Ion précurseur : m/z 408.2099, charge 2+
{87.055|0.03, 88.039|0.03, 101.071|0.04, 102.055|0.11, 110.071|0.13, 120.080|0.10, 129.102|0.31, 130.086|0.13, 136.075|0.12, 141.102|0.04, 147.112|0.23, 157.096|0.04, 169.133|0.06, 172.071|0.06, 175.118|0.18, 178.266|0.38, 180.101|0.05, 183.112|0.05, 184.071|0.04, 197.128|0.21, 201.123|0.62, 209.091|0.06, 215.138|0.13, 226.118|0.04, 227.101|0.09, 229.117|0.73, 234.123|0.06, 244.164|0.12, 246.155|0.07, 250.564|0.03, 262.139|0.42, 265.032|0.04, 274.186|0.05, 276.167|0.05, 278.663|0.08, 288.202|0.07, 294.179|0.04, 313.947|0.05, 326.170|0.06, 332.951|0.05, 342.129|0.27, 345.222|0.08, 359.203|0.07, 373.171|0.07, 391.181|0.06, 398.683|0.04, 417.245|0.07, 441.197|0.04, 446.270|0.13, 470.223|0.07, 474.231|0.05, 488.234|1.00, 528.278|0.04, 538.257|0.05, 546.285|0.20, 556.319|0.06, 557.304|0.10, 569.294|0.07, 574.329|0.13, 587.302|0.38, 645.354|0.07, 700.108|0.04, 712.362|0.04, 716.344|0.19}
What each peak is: 88.039 = imm(D) | 102.055 = imm(E) | 129.102 = y1-H2O | 130.086 = y1-NH3 | 147.112 = y1 | 169.133 = int VP-CO | 197.128 = int VP | 201.123 = a2 | 209.091 = int PE-H2O | 227.101 = int PE | 229.117 = b2 | 262.139 = y2 | 326.170 = int EVP | 342.129 = int PED | 373.171 = y3-H2O | 391.181 = y3 | 441.197 = int VPED | 470.223 = y4-H2O | 488.234 = y4 | 569.294 = y5-H2O | 587.302 = y5 | 716.344 = y6
Suggested sequence: VEVPEDK
Confidence: firm, 99%
Elemental formula: C35H58N8O14
Error: -2.5 ppm
Share of listed intensity explained: 61%
Backbone bonds with an ion: 6 of 6
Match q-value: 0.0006
Protein match: Heat shock 70 kDa protein 4L (HSPA4L, A0A096NPS1)
Protein positions: 794-800
Neutral mass: 814.405 Da
Residues whose order the peaks leave open: none

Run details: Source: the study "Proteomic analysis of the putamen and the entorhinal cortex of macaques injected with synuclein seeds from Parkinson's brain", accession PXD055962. Sample details: organism: Papio (baboon). Digestion enzyme: trypsin. The instrument in this experiment was Orbitrap Fusion Lumos; ions were fragmented by HCD.